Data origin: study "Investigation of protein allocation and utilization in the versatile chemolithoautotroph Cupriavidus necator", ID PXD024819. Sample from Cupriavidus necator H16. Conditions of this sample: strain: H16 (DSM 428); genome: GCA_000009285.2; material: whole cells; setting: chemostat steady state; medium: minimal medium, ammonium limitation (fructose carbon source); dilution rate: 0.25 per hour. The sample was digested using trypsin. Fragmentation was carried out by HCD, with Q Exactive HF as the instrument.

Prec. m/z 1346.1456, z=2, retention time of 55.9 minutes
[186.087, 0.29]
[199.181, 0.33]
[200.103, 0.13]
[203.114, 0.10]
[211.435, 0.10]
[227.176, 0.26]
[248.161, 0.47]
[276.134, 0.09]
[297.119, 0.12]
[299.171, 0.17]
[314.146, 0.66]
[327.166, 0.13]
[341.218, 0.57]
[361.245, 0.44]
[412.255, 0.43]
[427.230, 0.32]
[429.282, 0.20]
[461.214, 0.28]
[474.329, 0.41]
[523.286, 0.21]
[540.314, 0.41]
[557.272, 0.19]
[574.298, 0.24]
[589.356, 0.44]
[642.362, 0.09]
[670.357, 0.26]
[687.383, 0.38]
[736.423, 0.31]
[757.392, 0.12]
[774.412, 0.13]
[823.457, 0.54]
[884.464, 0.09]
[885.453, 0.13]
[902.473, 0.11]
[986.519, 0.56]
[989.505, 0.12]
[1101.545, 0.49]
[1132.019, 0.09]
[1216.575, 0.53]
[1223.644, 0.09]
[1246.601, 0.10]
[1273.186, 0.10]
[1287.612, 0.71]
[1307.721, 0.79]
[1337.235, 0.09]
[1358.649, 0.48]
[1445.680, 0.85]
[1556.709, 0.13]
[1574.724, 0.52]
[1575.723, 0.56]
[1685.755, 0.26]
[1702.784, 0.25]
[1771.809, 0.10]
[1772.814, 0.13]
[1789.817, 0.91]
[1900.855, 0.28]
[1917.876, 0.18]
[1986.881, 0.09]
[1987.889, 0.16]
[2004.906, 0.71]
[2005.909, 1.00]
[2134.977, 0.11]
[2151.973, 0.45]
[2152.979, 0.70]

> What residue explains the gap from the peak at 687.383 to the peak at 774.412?
The observed gap, 87.029, agrees with the residue mass of serine (S), 87.032.

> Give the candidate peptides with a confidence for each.
LINAQFSQSQESAADDYSFDLLTK (confident)

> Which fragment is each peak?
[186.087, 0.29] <int. NA>
[199.181, 0.33] <a2+>
[200.103, 0.13] <int. AQ>
[203.114, 0.10] <unknown>
[211.435, 0.10] <unknown>
[227.176, 0.26] <b2+>
[248.161, 0.47] <y2+>
[276.134, 0.09] <int. QF>
[297.119, 0.12] <unknown>
[299.171, 0.17] <int. INA>
[314.146, 0.66] <int. NAQ>
[327.166, 0.13] <unknown>
[341.218, 0.57] <b3+>
[361.245, 0.44] <y3+>
[412.255, 0.43] <b4+>
[427.230, 0.32] <int. INAQ>
[429.282, 0.20] <unknown>
[461.214, 0.28] <int. NAQF>
[474.329, 0.41] <y4+>
[523.286, 0.21] <b5-NH3+>
[540.314, 0.41] <b5+>
[557.272, 0.19] <unknown>
[574.298, 0.24] <unknown>
[589.356, 0.44] <y5+>
[642.362, 0.09] <unknown>
[670.357, 0.26] <b6-NH3+>
[687.383, 0.38] <b6+>
[736.423, 0.31] <y6+>
[757.392, 0.12] <b7-NH3+>
[774.412, 0.13] <b7+>
[823.457, 0.54] <y7+>
[884.464, 0.09] <b8-H2O+>
[885.453, 0.13] <b8-NH3+>
[902.473, 0.11] <b8+>
[986.519, 0.56] <y8+>
[989.505, 0.12] <b9+>
[1101.545, 0.49] <y9+>
[1132.019, 0.09] <unknown>
[1216.575, 0.53] <y10+>
[1223.644, 0.09] <unknown>
[1246.601, 0.10] <b11+>
[1273.186, 0.10] <unknown>
[1287.612, 0.71] <y11+>
[1307.721, 0.79] <unknown>
[1337.235, 0.09] <unknown>
[1358.649, 0.48] <y12+>
[1445.680, 0.85] <y13+>
[1556.709, 0.13] <y14-H2O+>
[1574.724, 0.52] <y14+>
[1575.723, 0.56] <y14+ M+1>
[1685.755, 0.26] <y15-NH3+>
[1702.784, 0.25] <y15+>
[1771.809, 0.10] <y16-H2O+>
[1772.814, 0.13] <y16-H2O+ M+1>
[1789.817, 0.91] <y16+>
[1900.855, 0.28] <y17-NH3+>
[1917.876, 0.18] <y17+>
[1986.881, 0.09] <y18-H2O+>
[1987.889, 0.16] <y18-NH3+>
[2004.906, 0.71] <y18+>
[2005.909, 1.00] <y18+ M+1>
[2134.977, 0.11] <unknown>
[2151.973, 0.45] <y19+>
[2152.979, 0.70] <y19+ M+1>

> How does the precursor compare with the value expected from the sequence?
The calculated value is m/z 1346.1429, and the resulting error is +2.0 ppm.

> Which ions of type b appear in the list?
b2, b3, b4, b5, b6, b7, b8, b9 and b11.

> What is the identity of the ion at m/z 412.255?
Peak m/z 412.255 -> b4+: the first 4 residues (LINA), charge 1+.